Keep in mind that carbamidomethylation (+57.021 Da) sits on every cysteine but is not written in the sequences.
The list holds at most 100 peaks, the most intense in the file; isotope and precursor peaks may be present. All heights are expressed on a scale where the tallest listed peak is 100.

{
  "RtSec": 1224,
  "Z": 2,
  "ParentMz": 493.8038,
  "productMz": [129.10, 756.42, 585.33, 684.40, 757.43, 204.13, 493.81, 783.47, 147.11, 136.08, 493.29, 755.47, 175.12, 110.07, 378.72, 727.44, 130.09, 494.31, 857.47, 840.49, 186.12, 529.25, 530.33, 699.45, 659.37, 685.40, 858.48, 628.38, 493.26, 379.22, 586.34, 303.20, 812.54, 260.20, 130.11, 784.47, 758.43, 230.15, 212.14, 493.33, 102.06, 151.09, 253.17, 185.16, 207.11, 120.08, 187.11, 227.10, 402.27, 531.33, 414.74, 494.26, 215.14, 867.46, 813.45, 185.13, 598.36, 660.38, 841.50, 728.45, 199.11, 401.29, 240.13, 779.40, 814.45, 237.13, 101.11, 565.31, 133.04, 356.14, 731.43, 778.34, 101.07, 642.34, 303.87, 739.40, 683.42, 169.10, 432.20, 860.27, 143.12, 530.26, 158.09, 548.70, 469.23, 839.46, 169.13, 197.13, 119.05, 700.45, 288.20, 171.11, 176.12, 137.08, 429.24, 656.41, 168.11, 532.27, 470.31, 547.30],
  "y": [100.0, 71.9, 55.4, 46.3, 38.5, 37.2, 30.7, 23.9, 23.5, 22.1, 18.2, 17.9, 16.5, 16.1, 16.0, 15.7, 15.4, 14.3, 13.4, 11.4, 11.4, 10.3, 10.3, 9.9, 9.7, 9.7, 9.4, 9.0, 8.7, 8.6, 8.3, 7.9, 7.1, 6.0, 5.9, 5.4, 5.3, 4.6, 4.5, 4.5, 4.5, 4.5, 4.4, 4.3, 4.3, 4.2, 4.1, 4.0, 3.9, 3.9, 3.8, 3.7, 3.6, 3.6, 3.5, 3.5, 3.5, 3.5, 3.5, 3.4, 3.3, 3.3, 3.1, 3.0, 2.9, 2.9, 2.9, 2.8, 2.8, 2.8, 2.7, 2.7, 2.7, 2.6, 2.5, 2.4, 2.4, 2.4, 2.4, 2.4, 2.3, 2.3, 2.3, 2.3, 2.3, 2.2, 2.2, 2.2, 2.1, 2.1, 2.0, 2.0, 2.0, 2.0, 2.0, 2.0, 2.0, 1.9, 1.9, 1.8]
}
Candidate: IRSLDVVGK (confidence 99%)
Mods: none; Formula: C43H79N13O13; Intensity explained: 48%; Backbone bonds with an ion: 5 of 8; Order not shown by the fragments: I1-L4
Fragment matches:
| m/z | ion |
|---|---|
| 147.11 | y1+ +K |
| 204.13 | y2+ +G |
| 303.20 | y3+ +V |
| 402.27 | y4+ +V |
| 470.31 | b4+ |
| 585.33 | b5+ +D |
| 684.40 | b6+ +V |
| 783.47 | b7+ +V |
| 840.49 | b8+ +G |
| 129.10 | y1-H2O+ |
| 130.09 | y1-NH3+ |
| 186.12 | y2-H2O+ |
| 187.11 | y2-NH3+ |
| 253.17 | b2-NH3+ |
| 656.41 | a6+ |
| 755.47 | a7+ |
| 493.81 | parent++ |
| 101.11 | immonium K |
| 130.11 | y1-H2O+ M+1 |
| 494.31 | parent++ M+1 |
| 586.34 | b5+ M+1 |
| 685.40 | b6+ M+1 |
| 784.47 | b7+ M+1 |
| 841.50 | b8+ M+1 |

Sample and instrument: Sample species: Homo sapiens. Recorded for this sample: material: right atrium biopsy; clinical group: mitral valve regurgitation; fraction: 3. Proteins were digested with trypsin. Setup: Q Exactive, HCD.